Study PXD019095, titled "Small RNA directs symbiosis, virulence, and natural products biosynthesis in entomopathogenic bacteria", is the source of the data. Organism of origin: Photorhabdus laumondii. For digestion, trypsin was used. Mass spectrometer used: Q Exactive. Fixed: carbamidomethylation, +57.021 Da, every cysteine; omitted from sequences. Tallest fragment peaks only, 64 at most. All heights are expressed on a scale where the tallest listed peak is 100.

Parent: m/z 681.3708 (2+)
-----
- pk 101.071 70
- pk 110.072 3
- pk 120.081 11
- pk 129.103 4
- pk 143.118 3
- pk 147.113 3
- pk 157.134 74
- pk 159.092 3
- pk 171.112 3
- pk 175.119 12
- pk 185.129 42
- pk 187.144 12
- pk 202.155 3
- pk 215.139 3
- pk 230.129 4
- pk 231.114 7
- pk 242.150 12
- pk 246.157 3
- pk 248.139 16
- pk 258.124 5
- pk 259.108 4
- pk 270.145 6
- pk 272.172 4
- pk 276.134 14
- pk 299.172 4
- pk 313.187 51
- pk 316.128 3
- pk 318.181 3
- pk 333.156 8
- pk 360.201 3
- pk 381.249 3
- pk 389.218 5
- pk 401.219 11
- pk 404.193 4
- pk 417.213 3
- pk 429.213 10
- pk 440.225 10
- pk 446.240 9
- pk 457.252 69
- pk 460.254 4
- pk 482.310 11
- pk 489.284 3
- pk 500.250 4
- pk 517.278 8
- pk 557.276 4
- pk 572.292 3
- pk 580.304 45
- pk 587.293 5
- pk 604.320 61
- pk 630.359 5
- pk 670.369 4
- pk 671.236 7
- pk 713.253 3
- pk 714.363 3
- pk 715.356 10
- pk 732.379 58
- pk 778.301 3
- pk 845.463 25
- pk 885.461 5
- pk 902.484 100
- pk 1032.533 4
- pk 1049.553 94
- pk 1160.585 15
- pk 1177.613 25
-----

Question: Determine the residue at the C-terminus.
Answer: Arginine, R.

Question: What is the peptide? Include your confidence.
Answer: AIQFGLQFPNAR
P(correct): 99%

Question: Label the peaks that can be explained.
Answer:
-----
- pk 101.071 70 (Q immonium)
- pk 110.072 3 (?)
- pk 120.081 11 (F immonium)
- pk 129.103 4 (?)
- pk 143.118 3 (int(GL-CO))
- pk 147.113 3 (?)
- pk 157.134 74 (a2)
- pk 159.092 3 (?)
- pk 171.112 3 (int(GL))
- pk 175.119 12 (y1)
- pk 185.129 42 (b2)
- pk 187.144 12 (?)
- pk 202.155 3 (?)
- pk 215.139 3 (?)
- pk 230.129 4 (?)
- pk 231.114 7 (?)
- pk 242.150 12 (int(IQ))
- pk 246.157 3 (y2)
- pk 248.139 16 (int(QF-CO))
- pk 258.124 5 (?)
- pk 259.108 4 (?)
- pk 270.145 6 (?)
- pk 272.172 4 (?)
- pk 276.134 14 (int(QF))
- pk 299.172 4 (int(GLQ))
- pk 313.187 51 (b3)
- pk 316.128 3 (?)
- pk 318.181 3 (int(FGL))
- pk 333.156 8 (int(QFG))
- pk 360.201 3 (y3)
- pk 381.249 3 (?)
- pk 389.218 5 (int(IQF))
- pk 401.219 11 (?)
- pk 404.193 4 (?)
- pk 417.213 3 (?)
- pk 429.213 10 (?)
- pk 440.225 10 (y4-NH3)
- pk 446.240 9 (int(IQFG))
- pk 457.252 69 (y4)
- pk 460.254 4 (b4)
- pk 482.310 11 (?)
- pk 489.284 3 (a5)
- pk 500.250 4 (b5-NH3)
- pk 517.278 8 (b5)
- pk 557.276 4 (?)
- pk 572.292 3 (?)
- pk 580.304 45 (?)
- pk 587.293 5 (y5-NH3)
- pk 604.320 61 (y5)
- pk 630.359 5 (b6)
- pk 670.369 4 (?)
- pk 671.236 7 (?)
- pk 713.253 3 (?)
- pk 714.363 3 (?)
- pk 715.356 10 (y6-NH3)
- pk 732.379 58 (y6)
- pk 778.301 3 (?)
- pk 845.463 25 (y7)
- pk 885.461 5 (y8-NH3)
- pk 902.484 100 (y8)
- pk 1032.533 4 (y9-NH3)
- pk 1049.553 94 (y9)
- pk 1160.585 15 (y10-NH3)
- pk 1177.613 25 (y10)
-----

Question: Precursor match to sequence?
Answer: We calculate m/z 681.3699, so the error is +1.4 ppm.

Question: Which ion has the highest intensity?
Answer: What appears at m/z 902.484 is y8, namely the last 8 residues (GLQFPNAR), charge 1+.

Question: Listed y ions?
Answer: y1, y2, y3, y4, y5, y6, y7, y8, y9 and y10.